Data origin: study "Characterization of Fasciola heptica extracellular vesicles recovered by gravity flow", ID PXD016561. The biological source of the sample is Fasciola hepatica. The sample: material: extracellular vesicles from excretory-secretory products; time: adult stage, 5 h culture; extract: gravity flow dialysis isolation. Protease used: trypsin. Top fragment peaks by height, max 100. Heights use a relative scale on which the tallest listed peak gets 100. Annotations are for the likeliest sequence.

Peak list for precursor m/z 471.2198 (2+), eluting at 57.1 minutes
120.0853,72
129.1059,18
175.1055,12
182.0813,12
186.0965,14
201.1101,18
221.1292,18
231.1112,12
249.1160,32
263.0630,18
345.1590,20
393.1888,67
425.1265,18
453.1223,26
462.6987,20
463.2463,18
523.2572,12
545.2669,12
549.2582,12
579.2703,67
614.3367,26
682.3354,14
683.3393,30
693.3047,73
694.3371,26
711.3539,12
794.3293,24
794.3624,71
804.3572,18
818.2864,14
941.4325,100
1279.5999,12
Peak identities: y3+ 393.1888; y4+ 579.2703; y5+ 693.3047; y6+ 794.3624; b2-H2O+ 231.1112; b3-H2O+ 345.1590; a2+ 221.1292; prec-NH3++ 462.6987; prec+ 941.4325
Best match: FTNWSMR
Probability: 99%
Mods: none
Theoretical neutral mass: 940.4225 Da
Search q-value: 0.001
Source protein: Chloride channel protein (D915_003841, A0A4E0RF04)
Residues: 248-254
Taxon: Fasciola hepatica
Observed mass: 940.425 Da
Residues the ladder does not order: S5-R7